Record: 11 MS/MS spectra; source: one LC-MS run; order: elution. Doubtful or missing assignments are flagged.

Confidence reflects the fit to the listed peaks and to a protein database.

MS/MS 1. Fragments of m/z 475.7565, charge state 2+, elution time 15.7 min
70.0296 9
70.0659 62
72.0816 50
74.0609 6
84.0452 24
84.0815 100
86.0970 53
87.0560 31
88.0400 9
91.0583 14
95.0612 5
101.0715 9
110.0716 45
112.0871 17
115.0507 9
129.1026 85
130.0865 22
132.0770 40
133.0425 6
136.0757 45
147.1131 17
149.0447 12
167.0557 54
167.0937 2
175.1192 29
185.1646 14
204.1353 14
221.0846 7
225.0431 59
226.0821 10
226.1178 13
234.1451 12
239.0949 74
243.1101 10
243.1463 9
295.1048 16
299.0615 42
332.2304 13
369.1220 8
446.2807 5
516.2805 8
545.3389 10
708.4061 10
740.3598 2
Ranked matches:
  NQYVNK[Carbamidomethyl]K, 75%
Measured neutral mass: 949.498 Da
Ion assignments: 72.0816 imm(V), 84.0452 imm(Q-NH3), 84.0815 imm(K-NH3), 87.0560 a1, 101.0715 imm(Q), 129.1026 y1-H2O, 130.0865 y1-NH3, 136.0757 imm(Y), 147.1131 y1, 226.0821 b2-NH3, 243.1101 b2, 332.2304 y2, 545.3389 y4, 708.4061 y5

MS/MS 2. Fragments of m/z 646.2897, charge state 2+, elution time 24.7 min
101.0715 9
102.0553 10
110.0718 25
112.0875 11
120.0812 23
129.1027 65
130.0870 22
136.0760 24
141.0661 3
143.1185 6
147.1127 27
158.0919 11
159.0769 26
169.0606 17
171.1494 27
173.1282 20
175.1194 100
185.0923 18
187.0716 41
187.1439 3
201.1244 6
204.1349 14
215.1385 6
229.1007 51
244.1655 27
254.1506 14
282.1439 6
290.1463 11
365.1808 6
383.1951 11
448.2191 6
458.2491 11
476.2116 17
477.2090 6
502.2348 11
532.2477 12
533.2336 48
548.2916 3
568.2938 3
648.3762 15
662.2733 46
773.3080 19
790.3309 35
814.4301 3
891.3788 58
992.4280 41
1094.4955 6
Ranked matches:
  EGLTTQEGE[Carbamidomethyl]DR, 65%
Measured neutral mass: 1290.565 Da
Ion assignments: 101.0715 imm(Q), 102.0553 a1, 112.0875 imm(R-NH3), 158.0919 y1-NH3, 159.0769 a2, 169.0606 b2-H2O, 175.1194 y1, 187.0716 b2, 187.1439 internal LT-CO, 215.1385 internal LT, 282.1439 b3-H2O, 290.1463 y2, 383.1951 b4-H2O, 476.2116 y3, 533.2336 y4, 662.2733 y5, 773.3080 y6-NH3, 790.3309 y6, 891.3788 y7, 992.4280 y8

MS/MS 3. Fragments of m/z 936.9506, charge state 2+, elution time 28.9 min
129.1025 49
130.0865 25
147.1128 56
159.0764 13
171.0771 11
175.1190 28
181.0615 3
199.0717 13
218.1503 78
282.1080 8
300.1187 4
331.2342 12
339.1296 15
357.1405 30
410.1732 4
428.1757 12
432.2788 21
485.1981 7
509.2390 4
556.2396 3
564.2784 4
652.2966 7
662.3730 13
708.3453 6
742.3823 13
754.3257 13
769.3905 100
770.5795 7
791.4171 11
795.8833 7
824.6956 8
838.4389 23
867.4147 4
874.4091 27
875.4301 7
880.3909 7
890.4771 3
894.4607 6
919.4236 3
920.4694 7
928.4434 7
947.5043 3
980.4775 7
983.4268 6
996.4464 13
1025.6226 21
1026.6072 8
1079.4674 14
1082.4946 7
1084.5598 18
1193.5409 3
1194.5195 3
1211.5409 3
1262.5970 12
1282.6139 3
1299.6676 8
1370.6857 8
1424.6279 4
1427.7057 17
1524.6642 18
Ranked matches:
  ESTGAGANTH[Carbamidomethyl]VETETLAK, 90%
Modifications: carbamidomethylation on H10; Explained intensity: 65%; Backbone bonds with an ion: 11 of 17; Measured neutral mass: 1871.887 Da; Order taken from the database: E1-A5, N8-T9, T13-E14
Ion assignments: 129.1025 y1-H2O, 130.0865 y1-NH3, 147.1128 y1, 159.0764 internal TG, 199.0717 b2-H2O, 218.1503 y2, 300.1187 b3-H2O, 331.2342 y3, 357.1405 b4-H2O, 428.1757 b5-H2O, 432.2788 y4, 485.1981 b6-H2O, 556.2396 b7-H2O, 662.3730 y6, 769.3905 y15-H2O^2, 791.4171 y7, 890.4771 y8, 928.4434 precursor-NH3^2, 983.4268 b10, 1082.4946 b11, 1084.5598 y9, 1193.5409 b12-H2O, 1194.5195 b12-NH3, 1211.5409 b12, 1282.6139 y11-NH3, 1299.6676 y11, 1370.6857 y12, 1427.7057 y13, 1524.6642 b15-H2O

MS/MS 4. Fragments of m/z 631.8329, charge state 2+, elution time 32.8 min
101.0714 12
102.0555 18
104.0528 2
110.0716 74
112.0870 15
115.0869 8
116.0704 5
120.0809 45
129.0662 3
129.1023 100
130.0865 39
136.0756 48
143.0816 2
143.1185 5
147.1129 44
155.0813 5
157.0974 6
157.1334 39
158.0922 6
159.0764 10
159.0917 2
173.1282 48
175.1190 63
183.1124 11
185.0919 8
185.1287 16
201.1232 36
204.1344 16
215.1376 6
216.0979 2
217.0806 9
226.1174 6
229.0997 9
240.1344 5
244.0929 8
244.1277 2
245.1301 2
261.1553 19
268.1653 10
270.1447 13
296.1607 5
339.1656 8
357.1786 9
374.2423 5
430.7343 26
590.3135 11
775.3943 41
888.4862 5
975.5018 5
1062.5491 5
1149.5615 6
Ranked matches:
  ISSSIGQSELNK, 99%
Modifications: none; Explained intensity: 47%; Backbone bonds with an ion: 9 of 11; Measured neutral mass: 1261.651 Da; Order taken from the database: G6-Q7, S8-E9
Ion assignments: 101.0714 imm(Q), 102.0555 imm(E), 129.1023 y1-H2O, 130.0865 y1-NH3, 147.1129 y1, 173.1282 a2, 183.1124 b2-H2O, 201.1232 b2, 244.1277 y2-NH3, 261.1553 y2, 270.1447 b3-H2O, 357.1786 b4-H2O, 374.2423 y3, 590.3135 y5, 775.3943 y7, 888.4862 y8, 975.5018 y9, 1062.5491 y10, 1149.5615 y11

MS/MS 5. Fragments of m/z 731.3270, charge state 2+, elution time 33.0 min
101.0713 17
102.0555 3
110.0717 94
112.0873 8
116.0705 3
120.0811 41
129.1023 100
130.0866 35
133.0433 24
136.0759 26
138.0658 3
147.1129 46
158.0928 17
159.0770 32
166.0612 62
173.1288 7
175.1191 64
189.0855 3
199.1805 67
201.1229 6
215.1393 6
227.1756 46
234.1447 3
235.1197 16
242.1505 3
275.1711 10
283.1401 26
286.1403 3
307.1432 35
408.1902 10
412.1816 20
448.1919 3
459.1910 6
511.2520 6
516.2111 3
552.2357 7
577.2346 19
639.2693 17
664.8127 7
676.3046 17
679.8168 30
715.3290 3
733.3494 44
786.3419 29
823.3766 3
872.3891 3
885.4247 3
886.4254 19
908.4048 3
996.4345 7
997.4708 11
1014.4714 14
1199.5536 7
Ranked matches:
  [Formyl]-HPGQEVFSGSTC[Carbamidomethyl]K, 85%
Modifications: formylation on the N-terminus and carbamidomethylation on C12; Explained intensity: 61%; Backbone bonds with an ion: 10 of 12; Measured neutral mass: 1460.639 Da; Order taken from the database: G3-Q4, G9-S10
Ion assignments: 101.0713 imm(Q), 102.0555 imm(E), 110.0717 imm(H), 120.0811 imm(F), 129.1023 y1-H2O, 130.0866 y1-NH3, 133.0433 imm(C(cam)), 138.0658 a1, 147.1129 y1, 166.0612 b1, 189.0855 internal ST, 235.1197 a2, 283.1401 internal PGQ, 307.1432 y2, 408.1902 y3, 412.1816 internal PGQE, 448.1919 b4, 511.2520 internal PGQEV, 552.2357 y5, 577.2346 b5, 639.2693 y6, 676.3046 b6, 786.3419 y7, 823.3766 b7, 885.4247 y8, 996.4345 y9-H2O, 1014.4714 y9, 1199.5536 y11

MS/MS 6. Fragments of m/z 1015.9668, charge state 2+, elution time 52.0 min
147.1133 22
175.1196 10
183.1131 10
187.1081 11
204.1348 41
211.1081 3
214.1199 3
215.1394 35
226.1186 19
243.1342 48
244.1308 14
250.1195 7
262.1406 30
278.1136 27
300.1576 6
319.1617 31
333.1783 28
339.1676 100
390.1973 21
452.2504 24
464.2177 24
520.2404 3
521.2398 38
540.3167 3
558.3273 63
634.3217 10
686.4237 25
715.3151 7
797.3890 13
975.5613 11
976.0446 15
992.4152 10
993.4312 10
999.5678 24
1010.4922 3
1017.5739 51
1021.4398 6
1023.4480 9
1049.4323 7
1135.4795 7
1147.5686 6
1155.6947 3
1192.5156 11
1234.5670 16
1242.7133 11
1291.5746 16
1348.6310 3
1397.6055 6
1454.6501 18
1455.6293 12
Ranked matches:
  LEYNYNSHNVYIMAD[Carbamidomethyl]K, 40%
  LEYNYNSHNVYIMADK[Carbamidomethyl], 20%
  LEYNYNSHNVYIM[Carbamidomethyl]ADK, 15%
Measured neutral mass: 2029.919 Da
Ion assignments (first sequence): 147.1133 y1, 215.1394 a2, 243.1342 b2, 319.1617 y2, 390.1973 y3, 520.2404 b4, 521.2398 y4, 634.3217 y5, 797.3890 y6, 1010.4922 y8, 1021.4398 b8, 1135.4795 b9, 1147.5686 y9, 1234.5670 b10, 1348.6310 y11, 1397.6055 b11

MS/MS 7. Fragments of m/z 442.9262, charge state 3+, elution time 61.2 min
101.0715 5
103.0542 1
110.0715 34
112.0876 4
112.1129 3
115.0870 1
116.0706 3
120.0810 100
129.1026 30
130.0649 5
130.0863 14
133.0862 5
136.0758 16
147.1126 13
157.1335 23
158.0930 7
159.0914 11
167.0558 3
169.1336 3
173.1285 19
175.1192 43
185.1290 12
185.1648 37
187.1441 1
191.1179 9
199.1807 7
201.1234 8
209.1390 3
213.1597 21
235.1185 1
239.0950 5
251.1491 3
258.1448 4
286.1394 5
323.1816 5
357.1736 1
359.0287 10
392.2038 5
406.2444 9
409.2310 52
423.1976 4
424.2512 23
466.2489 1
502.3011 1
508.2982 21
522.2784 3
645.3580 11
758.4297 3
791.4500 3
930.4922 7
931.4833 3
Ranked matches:
  VLALGDLHVPHR, 99%
Modifications: none; Explained intensity: 41%; Backbone bonds with an ion: 6 of 11; Measured neutral mass: 1325.757 Da; Order taken from the database: V1-L2, A3-L4, G5-L7, P10-H11
Ion assignments: 110.0715 imm(H), 112.0876 imm(R-NH3), 158.0930 y1-NH3, 175.1192 y1, 185.1648 a2, 213.1597 b2, 286.1394 internal LGD, 323.1816 y5^2, 392.2038 y3-NH3, 409.2310 y3, 423.1976 internal GDLH, 508.2982 y4, 645.3580 y5, 930.4922 y8

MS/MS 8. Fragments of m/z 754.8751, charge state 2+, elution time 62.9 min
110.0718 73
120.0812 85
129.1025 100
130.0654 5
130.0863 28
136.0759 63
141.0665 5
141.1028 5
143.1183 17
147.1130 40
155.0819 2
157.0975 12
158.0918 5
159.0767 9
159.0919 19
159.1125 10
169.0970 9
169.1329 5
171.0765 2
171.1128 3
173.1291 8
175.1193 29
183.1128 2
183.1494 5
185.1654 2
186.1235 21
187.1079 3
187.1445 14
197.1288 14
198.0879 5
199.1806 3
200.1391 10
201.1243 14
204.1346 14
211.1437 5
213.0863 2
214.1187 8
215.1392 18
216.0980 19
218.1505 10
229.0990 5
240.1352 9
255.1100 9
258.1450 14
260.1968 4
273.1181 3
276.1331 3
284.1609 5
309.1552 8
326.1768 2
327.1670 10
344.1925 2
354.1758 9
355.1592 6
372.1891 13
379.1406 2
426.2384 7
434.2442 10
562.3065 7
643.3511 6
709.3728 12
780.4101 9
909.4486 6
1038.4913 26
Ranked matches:
  VGTNVEEAFQCIAK, 99%
Modifications: none; Explained intensity: 56%; Backbone bonds with an ion: 11 of 13; Measured neutral mass: 1507.736 Da; Order taken from the database: V1-G2, C11-I12
Ion assignments: 120.0812 imm(F), 129.1025 a2, 130.0863 y1-NH3, 141.0665 internal GT-H2O, 147.1130 y1, 157.0975 b2, 159.0767 internal GT, 186.1235 internal NV-CO, 198.0879 internal TN-H2O, 200.1391 y2-H2O, 201.1243 y2-NH3, 214.1187 internal NV, 216.0980 internal TN, 218.1505 y2, 240.1352 b3-H2O, 255.1100 internal GTN-H2O, 258.1450 b3, 273.1181 internal GTN, 276.1331 internal FQ, 344.1925 a4, 354.1758 b4-H2O, 355.1592 b4-NH3, 372.1891 b4, 434.2442 y4, 562.3065 y5, 709.3728 y6, 780.4101 y7, 909.4486 y8, 1038.4913 y9

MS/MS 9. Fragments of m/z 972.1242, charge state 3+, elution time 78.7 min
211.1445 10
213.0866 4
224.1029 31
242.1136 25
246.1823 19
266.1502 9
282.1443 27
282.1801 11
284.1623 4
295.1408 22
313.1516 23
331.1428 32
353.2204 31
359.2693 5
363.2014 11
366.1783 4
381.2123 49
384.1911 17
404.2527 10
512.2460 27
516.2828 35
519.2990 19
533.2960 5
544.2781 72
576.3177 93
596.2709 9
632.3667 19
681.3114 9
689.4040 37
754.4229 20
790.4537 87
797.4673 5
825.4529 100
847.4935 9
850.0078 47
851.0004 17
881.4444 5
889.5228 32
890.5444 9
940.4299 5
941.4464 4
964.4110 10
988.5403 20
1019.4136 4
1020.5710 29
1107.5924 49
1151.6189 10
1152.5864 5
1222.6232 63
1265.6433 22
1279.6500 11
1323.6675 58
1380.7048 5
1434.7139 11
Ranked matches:
  GEFGGTISSMPSPDGNLNYNEIVESAVK with an M+2 precursor, 80%
  GEFGGTISSMPSPDGN[Deamidated]LNYNEIVESAVK with an M+1 precursor, 10%
Measured neutral mass: 2913.351 Da (M+2 peak)
Ion assignments (first sequence): 246.1823 y2, 404.2527 y4, 533.2960 y5, 632.3667 y6, 881.4444 y16^2, 988.5403 y9, 1265.6433 y11

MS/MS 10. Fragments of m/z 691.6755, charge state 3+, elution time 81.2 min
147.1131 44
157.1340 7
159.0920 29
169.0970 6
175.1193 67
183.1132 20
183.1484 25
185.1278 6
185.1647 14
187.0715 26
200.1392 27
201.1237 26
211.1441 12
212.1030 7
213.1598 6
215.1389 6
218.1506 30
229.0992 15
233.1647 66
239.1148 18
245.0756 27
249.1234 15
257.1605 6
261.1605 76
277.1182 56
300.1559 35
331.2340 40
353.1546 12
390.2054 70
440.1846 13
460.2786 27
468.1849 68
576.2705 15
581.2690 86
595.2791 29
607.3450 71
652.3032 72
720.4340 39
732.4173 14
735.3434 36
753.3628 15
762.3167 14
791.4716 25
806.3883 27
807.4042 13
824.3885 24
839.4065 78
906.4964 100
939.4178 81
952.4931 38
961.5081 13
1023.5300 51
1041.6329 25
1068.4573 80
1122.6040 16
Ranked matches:
  N[Deamidated]NTHIATADEVDALFELAK, 75%
  NN[Deamidated]THIATADEVDALFELAK, 25%
Measured neutral mass: 2072.005 Da
Ion assignments (first sequence): 147.1131 y1, 157.1340 internal IA-CO, 185.1278 internal IA, 187.0715 internal AD, 200.1392 y2-H2O, 201.1237 y2-NH3, 218.1506 y2, 233.1647 internal LF-CO, 239.1148 internal TH, 245.0756 internal DE, 249.1234 internal FE-CO, 261.1605 internal LF, 277.1182 internal FE, 300.1559 internal DAL, 331.2340 y3, 353.1546 internal NTH, 390.2054 internal LFE, 460.2786 y4, 468.1849 b4, 581.2690 b5, 607.3450 y5, 652.3032 b6, 720.4340 y6, 735.3434 b7-H2O, 753.3628 b7, 791.4716 y7, 806.3883 b8-H2O, 824.3885 b8, 906.4964 y8, 939.4178 b9, 1068.4573 b10

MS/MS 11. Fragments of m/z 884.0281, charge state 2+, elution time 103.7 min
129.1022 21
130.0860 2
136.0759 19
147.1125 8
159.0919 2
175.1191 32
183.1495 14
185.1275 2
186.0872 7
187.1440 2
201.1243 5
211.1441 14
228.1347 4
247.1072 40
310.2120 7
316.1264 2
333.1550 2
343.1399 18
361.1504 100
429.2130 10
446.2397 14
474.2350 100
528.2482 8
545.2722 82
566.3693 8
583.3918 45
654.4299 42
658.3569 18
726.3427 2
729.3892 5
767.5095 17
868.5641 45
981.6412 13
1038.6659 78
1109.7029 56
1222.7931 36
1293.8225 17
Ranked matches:
  [Formyl]-FANLALAGLTLAPLVVR, 85%
Modifications: formylation on the N-terminus; Explained intensity: 92%; Backbone bonds with an ion: 12 of 16; Measured neutral mass: 1766.042 Da; Order taken from the database: F1-A2, P13-V16
Ion assignments: 175.1191 y1, 183.1495 internal PL-CO, 185.1275 internal LA, 186.0872 internal AN, 211.1441 internal PL, 228.1347 internal NL, 247.1072 b2, 310.2120 internal PLV, 333.1550 a3, 343.1399 b3-H2O, 361.1504 b3, 446.2397 a4, 474.2350 b4, 528.2482 b5-NH3, 545.2722 b5, 566.3693 y5-NH3, 583.3918 y5, 654.4299 y6, 658.3569 b6, 729.3892 b7, 767.5095 y7, 868.5641 y8, 981.6412 y9, 1038.6659 y10, 1109.7029 y11, 1222.7931 y12, 1293.8225 y13

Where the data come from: The biological material was derived from Arabidopsis thaliana. Sample details: strain: Col-0; material: roots; treatment: naphthyl acetic acid; dose: 5 µM; time: 3 days after treatment (17 days growth); medium: 0.3x Murashige and Skoog, 1% sucrose, liquid; extract: anti-GFP co-immunoprecipitation of crosslinked microsomes. Peptides were generated by digestion with trypsin. Instrument of acquisition: Q Exactive.